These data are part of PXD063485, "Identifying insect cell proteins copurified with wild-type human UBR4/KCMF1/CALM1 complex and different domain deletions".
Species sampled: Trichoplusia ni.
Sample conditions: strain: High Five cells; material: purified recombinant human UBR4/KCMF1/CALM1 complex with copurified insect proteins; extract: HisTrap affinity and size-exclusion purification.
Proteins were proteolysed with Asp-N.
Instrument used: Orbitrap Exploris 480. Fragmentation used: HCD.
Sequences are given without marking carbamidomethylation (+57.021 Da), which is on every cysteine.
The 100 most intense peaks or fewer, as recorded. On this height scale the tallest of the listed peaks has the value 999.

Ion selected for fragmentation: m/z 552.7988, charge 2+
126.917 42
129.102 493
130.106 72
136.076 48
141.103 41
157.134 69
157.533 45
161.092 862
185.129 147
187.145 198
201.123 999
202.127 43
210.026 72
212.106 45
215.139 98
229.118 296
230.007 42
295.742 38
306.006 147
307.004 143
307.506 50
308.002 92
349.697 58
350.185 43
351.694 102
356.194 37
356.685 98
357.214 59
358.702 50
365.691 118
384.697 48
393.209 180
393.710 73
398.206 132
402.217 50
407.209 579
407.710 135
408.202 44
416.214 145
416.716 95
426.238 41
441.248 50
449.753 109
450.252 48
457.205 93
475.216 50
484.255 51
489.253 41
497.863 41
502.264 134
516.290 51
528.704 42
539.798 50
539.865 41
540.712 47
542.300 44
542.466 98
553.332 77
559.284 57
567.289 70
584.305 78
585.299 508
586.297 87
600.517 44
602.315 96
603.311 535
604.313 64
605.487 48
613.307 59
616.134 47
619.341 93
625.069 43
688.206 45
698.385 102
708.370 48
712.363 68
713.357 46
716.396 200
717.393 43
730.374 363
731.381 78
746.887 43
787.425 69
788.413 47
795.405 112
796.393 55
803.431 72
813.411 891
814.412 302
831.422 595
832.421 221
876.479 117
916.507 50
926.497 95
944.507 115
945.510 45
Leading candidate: DIKSGTQTLAA (99%)
PTMs: none; Error: +0.7 ppm; Cleavages seen: 6 of 10; Protein match: Protein SEC13 homolog (LOC113505023, A0A7E5WRE9); Protein positions: 41-51; Species: Trichoplusia ni; Precursor neutral mass: 1103.583 Da; Residues whose order the peaks leave open: D1-I2, S4-T6
What each peak is: 161.092 y(2), 876.479 y(9), 229.118 b(2), 357.214 b(3), 602.315 b(6), 730.374 b(7), 365.691 b(7)²⁺, 831.422 b(8), 416.214 b(8)²⁺, 944.507 b(9), 426.238 b(4)-H2O, 584.305 b(6)-H2O, 712.363 b(7)-H2O, 356.685 b(7)-H2O²⁺, 813.411 b(8)-H2O, 407.209 b(8)-H2O²⁺, 926.497 b(9)-H2O, 201.123 a(2), 803.431 a(8), 916.507 a(9), 157.134 LA-CO internal, 185.129 LA internal, 187.145 TL-CO internal, 215.139 TL internal, 202.127 a(2)+i, 407.710 b(8)-H2O²⁺+i, 416.716 b(8)²⁺+i, 731.381 b(7)+i, 814.412 b(8)-H2O+i, 832.421 b(8)+i, 945.510 b(9)+i